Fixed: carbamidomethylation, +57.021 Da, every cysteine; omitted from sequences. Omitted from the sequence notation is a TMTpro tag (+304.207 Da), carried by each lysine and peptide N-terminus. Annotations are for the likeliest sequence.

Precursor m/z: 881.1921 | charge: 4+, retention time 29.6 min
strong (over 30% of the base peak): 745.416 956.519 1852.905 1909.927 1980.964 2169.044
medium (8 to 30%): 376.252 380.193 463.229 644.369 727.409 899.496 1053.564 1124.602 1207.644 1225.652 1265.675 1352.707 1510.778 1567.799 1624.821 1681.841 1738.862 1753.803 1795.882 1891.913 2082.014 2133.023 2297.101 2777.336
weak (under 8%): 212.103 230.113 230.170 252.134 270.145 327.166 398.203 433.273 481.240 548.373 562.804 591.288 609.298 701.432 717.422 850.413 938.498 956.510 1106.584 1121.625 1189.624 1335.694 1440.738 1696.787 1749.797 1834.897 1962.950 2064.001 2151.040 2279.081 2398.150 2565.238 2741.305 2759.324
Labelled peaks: {"548.373": "y2 +PK", "1121.625": "y8", "1265.675": "y10 +GS", "1352.707": "y11 +S", "1510.778": "y13 +GT", "1567.799": "y14 +G", "1624.821": "y15 +G", "1681.841": "y16 +G", "1738.862": "y17 +G", "1795.882": "y18 +G", "1852.905": "y19 +G", "1909.927": "y20 +G", "1980.964": "y21 +A", "2082.014": "y22 +T", "2169.044": "y23 +S", "2297.101": "y24 +Q", "2398.150": "y25 +T", "2777.336": "y30", "376.252": "b1 +A", "433.273": "b2 +G", "644.369": "b4 +PN", "745.416": "b5 +T", "899.496": "b7 +PG", "956.510": "b8 +G", "1053.564": "b9 +P", "1124.602": "b10 +A", "1225.652": "b11 +T", "1440.738": "b13 +QS", "1834.897": "y19-H2O", "1891.913": "y20-H2O", "1962.950": "y21-H2O", "2064.001": "y22-H2O", "2151.040": "y23-H2O", "2279.081": "y24-H2O", "2759.324": "y30-H2O", "727.409": "b5-H2O", "938.498": "b8-H2O", "1106.584": "b10-H2O", "1207.644": "b11-H2O", "1335.694": "b12-H2O", "717.422": "a5", "212.103": "internal PN", "230.113": "internal TQ", "252.134": "internal PAT-H2O", "270.145": "internal PAT", "327.166": "internal GPAT", "380.193": "internal PGGPA", "398.203": "internal PATQ", "481.240": "internal PGGPAT"}
Interpretation: AGPNTPGGPATQSTAGGGGGGGGTSGSGSSGERPK (99%)
Chemical formula: C130[13C]14H235N43[15N]4O55
Calculated mass: 3520.7388 Da
Precursor mass error: +0.1 ppm
Backbone bonds with an ion: 24 of 34
Protein's organism: Rattus norvegicus
Measured neutral mass: 3520.739 Da
Residues whose order the peaks leave open: P3-N4, P6-G7, G23-T24, G26-S27, G28-R33, P34-K35

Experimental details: Origin (species): Rattus norvegicus. Recorded for this sample: material: hippocampus; time: young adult (8 weeks old at start); tmt mix: ethanol gavage and water gavage rats; fraction: 23. Digestion of the proteins employed trypsin. The experiment used Q Exactive HF as its mass spectrometer.